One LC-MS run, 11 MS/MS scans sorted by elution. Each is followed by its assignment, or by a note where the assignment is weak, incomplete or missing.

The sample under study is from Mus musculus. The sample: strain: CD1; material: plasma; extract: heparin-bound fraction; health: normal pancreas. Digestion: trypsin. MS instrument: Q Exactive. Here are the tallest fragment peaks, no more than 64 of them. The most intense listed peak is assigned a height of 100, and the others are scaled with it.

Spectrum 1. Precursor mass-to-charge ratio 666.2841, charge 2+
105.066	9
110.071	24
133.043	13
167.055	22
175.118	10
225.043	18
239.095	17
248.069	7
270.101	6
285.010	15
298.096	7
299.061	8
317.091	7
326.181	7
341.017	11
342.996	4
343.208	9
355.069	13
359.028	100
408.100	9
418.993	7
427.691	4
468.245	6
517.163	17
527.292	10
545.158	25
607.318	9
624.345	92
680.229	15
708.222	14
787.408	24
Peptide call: SC[Carbamidomethyl]C[Carbamidomethyl]HYPPSPAR - confident
Labelled peaks: y1 175.12, y3 343.21, y5 527.29, y6 624.35, y7 787.41, b2 248.07, b3 408.10, b4 545.16, b5 708.22, y3-NH3 326.18, y6-NH3 607.32, a4 517.16, a5 680.23, int C[Carbamidomethyl]H-CO 270.10, int C[Carbamidomethyl]H 298.10, immonium H 110.07, immonium C(cam) 133.04

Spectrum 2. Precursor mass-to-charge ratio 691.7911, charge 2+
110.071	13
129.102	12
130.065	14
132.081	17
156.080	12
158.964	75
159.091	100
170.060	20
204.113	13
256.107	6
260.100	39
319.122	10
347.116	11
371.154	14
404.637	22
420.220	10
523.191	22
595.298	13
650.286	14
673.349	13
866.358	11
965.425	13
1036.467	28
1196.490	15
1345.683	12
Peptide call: WC[Carbamidomethyl]AVSEHENTK + a sodium ion in place of a proton (+21.982 Da) (site open) - fairly confident
Labelled peaks: y5 650.29, y7 866.36, y8 965.43, y9 1036.47, y10 1196.49, b2 347.12, y1-H2O 129.10, a2 319.12, immonium H 110.07, immonium W 159.09

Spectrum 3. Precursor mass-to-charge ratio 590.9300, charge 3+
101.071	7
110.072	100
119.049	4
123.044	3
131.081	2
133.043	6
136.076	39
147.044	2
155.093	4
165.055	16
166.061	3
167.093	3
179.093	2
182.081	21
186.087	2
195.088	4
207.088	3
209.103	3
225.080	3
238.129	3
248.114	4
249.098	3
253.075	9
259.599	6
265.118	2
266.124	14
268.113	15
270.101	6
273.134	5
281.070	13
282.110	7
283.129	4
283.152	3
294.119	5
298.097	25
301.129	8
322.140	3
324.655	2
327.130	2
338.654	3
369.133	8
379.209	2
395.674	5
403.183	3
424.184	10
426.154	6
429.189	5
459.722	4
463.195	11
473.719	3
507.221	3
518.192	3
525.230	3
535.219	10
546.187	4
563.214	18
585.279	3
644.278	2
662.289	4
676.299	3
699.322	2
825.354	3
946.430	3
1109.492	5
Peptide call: C[Carbamidomethyl]HAGHLNGVYHQGGTY - confident
Labelled peaks: y1 182.08, y2 283.13, y5 525.23, y6 662.29, y7 825.35, b2 298.10, b3 369.13, b4 426.15, b5 563.21, b5++ 282.11, b6 676.30, b6++ 338.65, b7++ 395.67, b8++ 424.18, b9 946.43, b9++ 473.72, b10 1109.49, y2-H2O 265.12, y3-H2O 322.14, y5-H2O 507.22, y6-H2O 644.28, a1 133.04, a2 270.10, a5 535.22, int GH-CO 167.09, int QG 186.09, int GH 195.09, int HA 209.10, int HQ-CO 238.13, int HQ 266.12, int YH-CO 273.13, int YH 301.13, int AGHL 379.21, int HAGH 403.18, int YHQ 429.19, immonium Q 101.07, immonium H 110.07, immonium Y 136.08

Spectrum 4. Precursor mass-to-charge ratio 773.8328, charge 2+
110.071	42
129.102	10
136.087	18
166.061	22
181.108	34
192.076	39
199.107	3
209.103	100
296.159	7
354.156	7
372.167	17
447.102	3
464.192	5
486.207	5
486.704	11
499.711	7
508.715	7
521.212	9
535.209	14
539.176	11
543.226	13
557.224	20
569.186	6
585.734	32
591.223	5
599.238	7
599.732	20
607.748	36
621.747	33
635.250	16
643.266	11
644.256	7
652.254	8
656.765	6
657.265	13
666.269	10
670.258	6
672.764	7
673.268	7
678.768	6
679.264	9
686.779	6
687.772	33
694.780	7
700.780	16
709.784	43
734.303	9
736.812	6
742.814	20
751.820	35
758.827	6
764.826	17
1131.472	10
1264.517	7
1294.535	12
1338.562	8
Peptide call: AHYGGFTVQNEASK + a calcium ion in place of two protons (+37.947 Da) (site open) - tentative
Labelled peaks: y12 1338.56, b2 209.10, b3 372.17, b5 486.21, b11++ 621.75, b12++ 657.27, b13++ 700.78, y1-H2O 129.10, y5-NH3 569.19, b3-H2O 354.16, a2 181.11, precursor-H2O++ 764.83, immonium H 110.07

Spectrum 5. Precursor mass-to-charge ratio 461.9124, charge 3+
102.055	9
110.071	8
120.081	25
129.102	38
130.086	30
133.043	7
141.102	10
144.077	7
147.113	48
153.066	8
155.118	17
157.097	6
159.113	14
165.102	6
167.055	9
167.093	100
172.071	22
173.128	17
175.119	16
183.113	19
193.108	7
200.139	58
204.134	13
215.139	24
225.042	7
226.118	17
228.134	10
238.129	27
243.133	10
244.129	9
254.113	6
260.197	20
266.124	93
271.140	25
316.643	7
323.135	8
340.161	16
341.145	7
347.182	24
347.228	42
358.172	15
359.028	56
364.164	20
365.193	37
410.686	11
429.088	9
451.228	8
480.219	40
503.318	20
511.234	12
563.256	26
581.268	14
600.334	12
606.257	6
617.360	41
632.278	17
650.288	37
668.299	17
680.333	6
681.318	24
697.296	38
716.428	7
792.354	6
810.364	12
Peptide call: H[Carbamidomethyl]AVDTSVNGVSIK - tentative; else [Carbamidomethyl]-HAVDTSVNGVSIK - doubtful
Too few site-determining ions to place the modification firmly.
Labelled peaks for the first candidate: y1 147.11, y2 260.20, y3 347.23, y5 503.32, y6 617.36, y7 716.43, b2 266.12, b3 365.19, b4 480.22, b5 581.27, b6 668.30, y1-H2O 129.10, y1-NH3 130.09, y4-NH3++ 215.14, y6-NH3 600.33, b3-H2O 347.18, b5-H2O 563.26, b6-H2O 650.29, a1 167.09, a2 238.13, int NG-CO 144.08, int GV 157.10, int NG 172.07, int GVS-H2O 226.12, int GVS 244.13, int VNG 271.14, int SVNG 358.17, immonium H 110.07

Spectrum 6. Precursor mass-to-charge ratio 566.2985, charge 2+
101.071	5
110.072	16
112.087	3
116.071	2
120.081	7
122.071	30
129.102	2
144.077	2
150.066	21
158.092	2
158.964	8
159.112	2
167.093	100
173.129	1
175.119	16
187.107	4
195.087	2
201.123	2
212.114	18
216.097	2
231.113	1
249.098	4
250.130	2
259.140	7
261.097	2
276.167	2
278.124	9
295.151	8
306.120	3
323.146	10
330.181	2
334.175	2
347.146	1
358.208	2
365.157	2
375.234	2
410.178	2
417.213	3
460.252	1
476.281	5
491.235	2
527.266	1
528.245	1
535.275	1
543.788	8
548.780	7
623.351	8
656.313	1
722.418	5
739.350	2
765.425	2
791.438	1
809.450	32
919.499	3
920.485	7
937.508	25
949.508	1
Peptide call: [Carbamidomethyl]-HQSVFTVTR - tentative; else H[Carbamidomethyl]QSVFTVTR - doubtful
Too few site-determining ions to place the modification firmly.
Labelled peaks for the first candidate: y1 175.12, y2 276.17, y3 375.23, y4 476.28, y5 623.35, y6 722.42, y7 809.45, y8 937.51, b1 195.09, b2 323.15, b3 410.18, b5 656.31, y1-NH3 158.09, y2-NH3 259.14, y3-NH3 358.21, y7-H2O 791.44, y8-H2O 919.50, y8-NH3 920.49, y8-H2O++ 460.25, b2-NH3 306.12, b4-H2O 491.24, b6-H2O 739.35, a1 167.09, a2 295.15, int SV-CO 159.11, int TV-CO 173.13, int SV 187.11, int TV 201.12, int QS 216.10, int SVF 334.18, immonium Q 101.07, immonium H 110.07, immonium R-NH3 112.09, immonium F 120.08

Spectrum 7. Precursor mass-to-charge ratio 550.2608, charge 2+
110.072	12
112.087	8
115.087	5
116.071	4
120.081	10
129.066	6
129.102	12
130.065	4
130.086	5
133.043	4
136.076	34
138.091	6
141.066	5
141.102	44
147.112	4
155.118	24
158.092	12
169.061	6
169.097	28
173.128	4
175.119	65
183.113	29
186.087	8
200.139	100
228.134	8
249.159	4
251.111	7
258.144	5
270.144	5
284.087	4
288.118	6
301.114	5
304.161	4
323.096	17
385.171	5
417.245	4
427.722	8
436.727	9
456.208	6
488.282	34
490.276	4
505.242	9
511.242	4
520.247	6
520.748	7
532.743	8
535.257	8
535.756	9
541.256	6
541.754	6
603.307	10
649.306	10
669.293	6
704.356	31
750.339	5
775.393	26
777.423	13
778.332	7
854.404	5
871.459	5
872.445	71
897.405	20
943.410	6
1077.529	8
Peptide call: GQDLSSPAFR with a sodium ion in place of a proton (+21.982 Da) (unlocalised) - fairly confident
Labelled peaks: y1 175.12, y4 490.28, y7 777.42, b2 186.09, b3 323.10, b8 778.33, y8-NH3 897.41, b2-NH3 169.06, a2 158.09, a8 750.34, precursor-H2O++ 541.26, immonium R-NH3 112.09, immonium F 120.08, precursor-H2O++ isotope 541.75

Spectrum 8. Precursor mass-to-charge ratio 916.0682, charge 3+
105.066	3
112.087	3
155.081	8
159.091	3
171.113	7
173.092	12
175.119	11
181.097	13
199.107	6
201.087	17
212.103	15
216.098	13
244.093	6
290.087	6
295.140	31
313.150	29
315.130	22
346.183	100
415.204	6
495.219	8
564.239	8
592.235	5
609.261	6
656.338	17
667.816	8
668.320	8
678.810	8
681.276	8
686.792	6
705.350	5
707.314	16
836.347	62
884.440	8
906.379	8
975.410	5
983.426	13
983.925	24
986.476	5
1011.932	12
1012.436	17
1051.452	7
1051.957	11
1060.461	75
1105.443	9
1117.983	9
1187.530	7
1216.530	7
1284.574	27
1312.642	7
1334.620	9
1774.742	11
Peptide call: AENPTNPGPGGSGYWRPGN[Deamidated]SGSGSDGNR - fairly confident
Labelled peaks: y1 175.12, y3 346.18, y9 836.35, y12 1105.44, y18++ 906.38, y20++ 983.43, y21++ 1011.93, y22++ 1060.46, y25++ 1216.53, b2 201.09, b3 315.13, y22-H2O++ 1051.45, y22-NH3++ 1051.96, b5-H2O 495.22, b6-H2O 609.26, b11-NH3 975.41, a2 173.09, int PG 155.08, int PT-CO 171.11, int PT-H2O 181.10, int PT 199.11, int NP 212.10, int TN 216.10, int EN 244.09, int NPT-H2O 295.14, int NPT 313.15, immonium R-NH3 112.09, immonium W 159.09, y20++ isotope 983.93, y21++ isotope 1012.44

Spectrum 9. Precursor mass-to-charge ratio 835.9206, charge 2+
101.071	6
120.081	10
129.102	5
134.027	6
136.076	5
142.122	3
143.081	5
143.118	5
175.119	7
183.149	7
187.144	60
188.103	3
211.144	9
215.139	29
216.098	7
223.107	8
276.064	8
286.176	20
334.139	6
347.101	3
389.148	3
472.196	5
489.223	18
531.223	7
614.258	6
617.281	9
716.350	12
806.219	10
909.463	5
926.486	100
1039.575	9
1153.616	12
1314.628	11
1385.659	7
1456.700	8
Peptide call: TIAAC[Carbamidomethyl]N[Deamidated]LPIVQGPC[Carbamidomethyl]R - fairly confident
Labelled peaks: y1 175.12, y4 489.22, y5 617.28, y6 716.35, y8 926.49, y9 1039.58, y11 1314.63, y12 1385.66, y13 1456.70, b2 215.14, b3 286.18, y4-NH3 472.20, y8-NH3 909.46, b6-H2O 614.26, a2 187.14, int AA 143.08, int LP-CO 183.15, int LP 211.14, int C[Carbamidomethyl]N[Deamidated] 276.06, int AC[Carbamidomethyl]N[Deamidated] 347.10, int C[Carbamidomethyl]N[Deamidated]L 389.15, immonium Q 101.07

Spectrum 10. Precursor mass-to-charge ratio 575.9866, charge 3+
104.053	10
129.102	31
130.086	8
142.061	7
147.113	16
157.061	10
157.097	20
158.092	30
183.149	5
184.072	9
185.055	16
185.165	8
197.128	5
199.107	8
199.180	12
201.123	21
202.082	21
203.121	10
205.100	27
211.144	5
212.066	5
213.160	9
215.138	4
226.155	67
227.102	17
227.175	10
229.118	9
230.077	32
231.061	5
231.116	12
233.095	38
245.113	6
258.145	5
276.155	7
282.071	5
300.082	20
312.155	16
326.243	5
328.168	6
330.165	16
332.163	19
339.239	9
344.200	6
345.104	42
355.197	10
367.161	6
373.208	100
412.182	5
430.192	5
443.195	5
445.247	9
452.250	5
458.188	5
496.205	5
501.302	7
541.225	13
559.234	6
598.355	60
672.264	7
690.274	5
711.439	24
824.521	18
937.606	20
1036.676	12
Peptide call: [Carbamidomethyl]-GDDITMVLILPKPEK - leaning
Labelled peaks: y1 147.11, y2 276.16, y3 373.21, y4 501.30, y5 598.36, y6 711.44, y7 824.52, y8 937.61, y9 1036.68, b2 230.08, b3 345.10, b4 458.19, b5 559.23, b6 690.27, y1-H2O 129.10, y1-NH3 130.09, y2-H2O 258.15, y3-H2O 355.20, b2-H2O 212.07, b5-H2O 541.23, b6-H2O 672.26, a2 202.08, a4 430.19, int LP-CO 183.15, int VL-CO 185.17, int IT-H2O 197.13, int PE-CO 199.11, int LI-CO 199.18, int DI-CO 201.12, int MV-CO 203.12, int TM-CO 205.10, int LP 211.14, int VL 213.16, int IT 215.14, int PK 226.16, int PE 227.10, int LI 227.18, int DI 229.12, int DD 231.06, int MV 231.12, int TM 233.10, int DIT-H2O 312.16, int VLI 326.24, int DIT 330.17, int TMV 332.16, int LPK 339.24, int MVL 344.20, int ITMV 445.25, int PKPE 452.25, immonium M 104.05

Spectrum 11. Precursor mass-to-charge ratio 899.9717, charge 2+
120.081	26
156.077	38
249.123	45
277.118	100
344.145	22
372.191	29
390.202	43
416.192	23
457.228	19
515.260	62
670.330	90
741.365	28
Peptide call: EFLVEDVIIAPGFNVH - fairly confident
Labelled peaks: y1 156.08, y6 670.33, y7 741.37, b2 277.12, b3 390.20, b3-H2O 372.19, a2 249.12, int VED 344.15, int PGFN 416.19, int LVED 457.23, int PGFNV 515.26, immonium F 120.08